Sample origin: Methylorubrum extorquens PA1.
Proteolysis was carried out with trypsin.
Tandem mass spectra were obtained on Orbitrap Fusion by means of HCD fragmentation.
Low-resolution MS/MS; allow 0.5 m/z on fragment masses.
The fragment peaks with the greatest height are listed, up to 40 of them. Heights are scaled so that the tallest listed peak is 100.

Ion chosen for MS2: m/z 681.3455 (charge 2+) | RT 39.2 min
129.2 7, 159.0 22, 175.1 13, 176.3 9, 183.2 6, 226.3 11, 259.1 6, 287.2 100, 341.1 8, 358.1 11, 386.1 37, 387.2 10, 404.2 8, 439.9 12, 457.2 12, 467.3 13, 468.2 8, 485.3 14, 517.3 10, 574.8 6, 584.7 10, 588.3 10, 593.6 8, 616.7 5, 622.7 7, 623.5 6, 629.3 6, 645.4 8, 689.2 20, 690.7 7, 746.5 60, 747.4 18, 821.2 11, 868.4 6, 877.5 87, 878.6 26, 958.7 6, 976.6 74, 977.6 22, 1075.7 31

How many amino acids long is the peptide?
It contains 13 residues.

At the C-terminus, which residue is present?
Residue: arginine (R).

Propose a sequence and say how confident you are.
TGQVVMGTAINDR
Confidence: near certain, 99%

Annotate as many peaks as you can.
159.0 → b2
175.1 → y1
259.1 → a3
287.2 → b3
386.1 → b4
404.2 → y3
467.3 → b5-H2O
485.3 → b5
517.3 → y4
588.3 → y5
593.6 → y11-H2O++
645.4 → a7
746.5 → y7
747.4 → y7 isotope
877.5 → y8
878.6 → y8 isotope
976.6 → y9
977.6 → y9 isotope
1075.7 → y10

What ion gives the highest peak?
That peak, m/z 287.2, is b3: the first 3 residues (TGQ), charge 1+.